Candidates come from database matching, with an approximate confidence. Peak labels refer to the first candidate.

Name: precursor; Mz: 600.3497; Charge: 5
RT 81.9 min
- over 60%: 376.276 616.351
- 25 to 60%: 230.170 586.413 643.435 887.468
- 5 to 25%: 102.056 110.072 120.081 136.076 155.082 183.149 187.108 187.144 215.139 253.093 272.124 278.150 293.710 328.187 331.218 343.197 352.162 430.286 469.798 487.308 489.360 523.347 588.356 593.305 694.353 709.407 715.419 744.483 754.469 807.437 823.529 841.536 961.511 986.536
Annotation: 102.06 E immonium; 110.07 H immonium; 155.08 internal PG; 187.14 internal IT-CO; 215.14 internal IT; 230.17 cleaved tag; 253.09 internal HD; 272.12 internal VGD; 293.71 y3²⁺; 328.19 internal DVI; 331.22 b1; 343.20 internal TIQ; 352.16 internal VHD; 376.28 y1; 430.29 b2; 469.80 y7²⁺; 487.31 b3; 489.36 y2; 586.41 y3; 588.36 a4; 616.35 b4; 643.44 y4; 715.42 b5; 744.48 y5; 823.53 y6-H2O; 841.54 y6; 887.47 b7; 986.54 b8
Leading candidate: (tmt)-TVGEVGDVITIQVHDIPGPPTGPIK(tmt)
Match confidence: 0.99
Modifications: a TMT 6/10/11-plex tag on the N-terminus and a TMT 6/10/11-plex tag on K25; Theoretical neutral mass: 2996.6952 Da; Error: +5.6 ppm; Bond coverage: 14 of 24; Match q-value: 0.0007; From protein: Titin (Ttn, A2ASS6); Position in protein: 22932-22956; Precursor neutral mass: 2996.712 Da; Termini: one end was not made by the enzyme

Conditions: The biological material was derived from Mus musculus. Recorded for this sample: material: skeletal muscle. The peptides come from proteins digested with trypsin. The spectra were recorded on Q Exactive HF.